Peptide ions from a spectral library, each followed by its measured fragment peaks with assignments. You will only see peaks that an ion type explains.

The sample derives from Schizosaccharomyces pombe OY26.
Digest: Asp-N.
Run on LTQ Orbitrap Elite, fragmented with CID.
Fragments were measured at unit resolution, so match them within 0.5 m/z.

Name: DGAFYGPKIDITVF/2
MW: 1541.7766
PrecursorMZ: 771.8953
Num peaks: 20
391.2 4 b4
554.3 11 b5
593.4 6 b6-H2O
611.3 5 b6
630.9 69 b12-H2O²⁺
639.9 28 b12²⁺
680.6 100 b13-H2O²⁺
689.7 40 b13²⁺
707.5 9 y6
932.6 9 y8
949.5 9 b9
989.6 13 y9
990.7 7 y9 M+1
1064.6 8 b10
1152.6 6 y10
1177.7 19 b11
1178.8 6 b11 M+1
1260.7 17 b12-H2O
1278.7 15 b12
1279.7 7 b12 M+1
Confidence: 0.99